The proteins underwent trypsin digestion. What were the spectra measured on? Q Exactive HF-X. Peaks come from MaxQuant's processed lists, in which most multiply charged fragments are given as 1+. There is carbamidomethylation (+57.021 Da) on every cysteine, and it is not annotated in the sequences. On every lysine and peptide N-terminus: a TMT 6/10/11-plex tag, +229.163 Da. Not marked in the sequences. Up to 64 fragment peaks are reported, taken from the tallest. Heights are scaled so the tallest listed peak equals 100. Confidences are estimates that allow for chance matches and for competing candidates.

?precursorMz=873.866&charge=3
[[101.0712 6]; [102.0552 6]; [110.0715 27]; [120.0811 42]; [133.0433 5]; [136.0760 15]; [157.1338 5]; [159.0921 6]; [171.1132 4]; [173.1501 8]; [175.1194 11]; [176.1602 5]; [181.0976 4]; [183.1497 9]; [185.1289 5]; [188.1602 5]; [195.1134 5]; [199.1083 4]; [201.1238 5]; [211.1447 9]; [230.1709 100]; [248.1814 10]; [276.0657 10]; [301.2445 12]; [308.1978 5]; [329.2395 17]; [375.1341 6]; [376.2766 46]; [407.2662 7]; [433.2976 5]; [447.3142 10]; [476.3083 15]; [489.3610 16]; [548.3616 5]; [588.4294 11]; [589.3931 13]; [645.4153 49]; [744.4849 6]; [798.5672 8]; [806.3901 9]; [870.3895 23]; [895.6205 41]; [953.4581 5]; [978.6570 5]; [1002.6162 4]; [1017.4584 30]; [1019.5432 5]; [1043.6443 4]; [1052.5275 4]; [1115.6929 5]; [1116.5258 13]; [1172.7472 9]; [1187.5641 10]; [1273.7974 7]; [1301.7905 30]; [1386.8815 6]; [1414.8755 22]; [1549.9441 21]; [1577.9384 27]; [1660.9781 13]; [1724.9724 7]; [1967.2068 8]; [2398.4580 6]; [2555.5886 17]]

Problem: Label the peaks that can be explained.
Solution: E immonium at 102.0552, F immonium at 120.0811, Y immonium at 136.0760, whole tag at 230.1709, a1 at 301.2445, internal PPL at 308.1978, b1 at 329.2395, y1 at 376.2766, internal PPLV at 407.2662, b2 at 476.3083, y2 at 489.3610, y3 at 588.4294, b3 at 589.3931, y5 at 798.5672, y6 at 895.6205, y7-CH4SO at 978.6570, b6 at 1172.7472, a7 at 1273.7974, b7 at 1301.7905, a8 at 1386.8815, b8 at 1414.8755, a9 at 1549.9441, b9 at 1577.9384, b10-CH4SO at 1660.9781, b10 at 1724.9724, y13-CH4SO at 1967.2068

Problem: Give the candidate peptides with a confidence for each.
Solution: VFLPKEELYM[+15.9949]PPLVIK (confidence 0.99)

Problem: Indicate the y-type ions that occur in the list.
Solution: y1, y2, y3, y5 and y6.

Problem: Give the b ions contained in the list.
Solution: b1, b2, b3, b6, b7, b8, b9 and b10.